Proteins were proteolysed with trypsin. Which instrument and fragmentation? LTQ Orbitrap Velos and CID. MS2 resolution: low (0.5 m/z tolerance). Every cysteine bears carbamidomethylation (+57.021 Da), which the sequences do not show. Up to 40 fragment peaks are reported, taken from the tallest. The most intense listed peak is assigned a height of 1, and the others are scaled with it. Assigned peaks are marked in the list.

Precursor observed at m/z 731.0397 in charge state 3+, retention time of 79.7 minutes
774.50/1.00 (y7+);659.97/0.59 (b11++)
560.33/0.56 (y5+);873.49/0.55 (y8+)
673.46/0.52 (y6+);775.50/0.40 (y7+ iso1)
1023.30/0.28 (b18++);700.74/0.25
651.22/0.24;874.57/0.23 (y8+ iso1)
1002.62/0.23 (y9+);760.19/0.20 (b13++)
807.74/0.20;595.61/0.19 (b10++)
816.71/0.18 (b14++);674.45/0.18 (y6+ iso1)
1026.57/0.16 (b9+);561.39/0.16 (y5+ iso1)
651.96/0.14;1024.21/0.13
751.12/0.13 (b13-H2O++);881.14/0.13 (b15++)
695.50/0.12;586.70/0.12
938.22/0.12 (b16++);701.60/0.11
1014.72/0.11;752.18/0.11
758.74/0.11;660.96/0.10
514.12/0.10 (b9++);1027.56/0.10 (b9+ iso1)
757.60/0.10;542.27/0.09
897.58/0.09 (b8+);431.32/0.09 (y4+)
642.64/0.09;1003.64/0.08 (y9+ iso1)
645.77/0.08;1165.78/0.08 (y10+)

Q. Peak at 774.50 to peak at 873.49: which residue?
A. The step is 98.99; valine (V) has residue mass 99.07 and matches it.

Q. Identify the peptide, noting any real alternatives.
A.
#1 VTHVFNAQEYEVTLENGIK (0.99)

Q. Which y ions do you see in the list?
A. y4, y5, y6, y7, y8, y9 and y10.

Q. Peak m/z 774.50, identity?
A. m/z 774.50: y7+, the last 7 residues (TLENGIK), charge 1+.

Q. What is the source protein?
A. Translation initiation factor IF-1 (infA, Q601J2, Mesomycoplasma hyopneumoniae), residues 16 to 34.

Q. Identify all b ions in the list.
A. b8, b9, b10, b11, b13, b14, b15, b16 and b18.